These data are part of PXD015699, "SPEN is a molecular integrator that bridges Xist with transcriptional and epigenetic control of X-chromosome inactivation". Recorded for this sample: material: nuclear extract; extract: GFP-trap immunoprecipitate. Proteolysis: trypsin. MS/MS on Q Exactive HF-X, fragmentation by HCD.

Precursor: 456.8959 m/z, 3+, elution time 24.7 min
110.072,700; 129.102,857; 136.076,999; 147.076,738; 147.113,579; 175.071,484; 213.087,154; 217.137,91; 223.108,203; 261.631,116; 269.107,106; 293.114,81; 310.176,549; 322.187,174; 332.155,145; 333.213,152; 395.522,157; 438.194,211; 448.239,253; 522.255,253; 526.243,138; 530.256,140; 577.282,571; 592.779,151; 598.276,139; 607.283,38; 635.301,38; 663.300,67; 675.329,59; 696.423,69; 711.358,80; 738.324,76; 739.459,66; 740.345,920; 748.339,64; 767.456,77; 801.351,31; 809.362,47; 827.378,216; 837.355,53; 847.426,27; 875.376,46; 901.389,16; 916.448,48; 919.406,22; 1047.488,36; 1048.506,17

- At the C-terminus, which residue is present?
  Lysine (K)

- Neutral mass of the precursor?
  1367.666 Da, the result of (m/z minus 1.00728) times 3.

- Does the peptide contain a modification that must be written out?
  None to report.

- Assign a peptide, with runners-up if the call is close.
  * ALHMKEHPDYK (confidence 0.99)

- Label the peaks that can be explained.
  136.076	Imm-Y
129.102	y1-H2O
147.076	y2-NH3++
110.072	Imm-H
147.113	y1
310.176	y2
522.255	y4
322.187	b3
395.522	y9+++
213.087	internal-PD
592.779	y9++
530.256	b9++
526.243	internal-HMKE
261.631	y4++
269.107	internal-HM
916.448	y7
1047.488	y8
847.426	b7